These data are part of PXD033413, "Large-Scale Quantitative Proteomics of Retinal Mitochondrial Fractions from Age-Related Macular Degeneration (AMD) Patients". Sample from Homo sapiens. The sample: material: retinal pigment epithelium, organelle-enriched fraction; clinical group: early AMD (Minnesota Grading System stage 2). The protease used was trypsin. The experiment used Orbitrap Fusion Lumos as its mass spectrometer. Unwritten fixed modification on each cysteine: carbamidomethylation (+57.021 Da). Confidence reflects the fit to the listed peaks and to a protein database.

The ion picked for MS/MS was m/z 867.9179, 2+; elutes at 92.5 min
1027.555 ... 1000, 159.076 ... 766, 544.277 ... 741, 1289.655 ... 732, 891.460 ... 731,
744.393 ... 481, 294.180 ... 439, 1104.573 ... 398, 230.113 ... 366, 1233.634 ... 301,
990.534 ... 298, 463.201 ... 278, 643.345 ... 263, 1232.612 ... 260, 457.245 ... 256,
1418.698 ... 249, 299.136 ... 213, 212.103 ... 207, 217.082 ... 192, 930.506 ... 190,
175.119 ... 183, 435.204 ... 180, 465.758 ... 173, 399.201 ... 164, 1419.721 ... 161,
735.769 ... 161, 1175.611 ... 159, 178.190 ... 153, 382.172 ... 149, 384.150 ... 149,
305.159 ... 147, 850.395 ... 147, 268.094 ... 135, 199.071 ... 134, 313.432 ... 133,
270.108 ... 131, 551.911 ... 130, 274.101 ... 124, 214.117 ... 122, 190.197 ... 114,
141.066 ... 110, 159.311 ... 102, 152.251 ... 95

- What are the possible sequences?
  SAASEGGANVFTVSYFK
Assignment confidence: confident
Not ruled out: n/a

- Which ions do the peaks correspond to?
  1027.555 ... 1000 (none), 159.076 ... 766 (b(2)), 544.277 ... 741 (y(4)), 1289.655 ... 732 (y(12)), 891.460 ... 731 (y(7)),
744.393 ... 481 (y(6)), 294.180 ... 439 (y(2)), 1104.573 ... 398 (y(9)), 230.113 ... 366 (b(3)), 1233.634 ... 301 (none),
990.534 ... 298 (y(8)), 463.201 ... 278 (none), 643.345 ... 263 (y(5)), 1232.612 ... 260 (none), 457.245 ... 256 (y(3)),
1418.698 ... 249 (y(13)), 299.136 ... 213 (b(4)-18), 212.103 ... 207 (b(3)-18), 217.082 ... 192 (internal SE), 930.506 ... 190 (none),
175.119 ... 183 (none), 435.204 ... 180 (none), 465.758 ... 173 (none), 399.201 ... 164 (none), 1419.721 ... 161 (none),
735.769 ... 161 (none), 1175.611 ... 159 (y(10)), 178.190 ... 153 (none), 382.172 ... 149 (none), 384.150 ... 149 (none),
305.159 ... 147 (none), 850.395 ... 147 (none), 268.094 ... 135 (none), 199.071 ... 134 (internal SE-18), 313.432 ... 133 (none),
270.108 ... 131 (none), 551.911 ... 130 (none), 274.101 ... 124 (internal SEG), 214.117 ... 122 (internal NV), 190.197 ... 114 (none),
141.066 ... 110 (b(2)-18), 159.311 ... 102 (none), 152.251 ... 95 (none)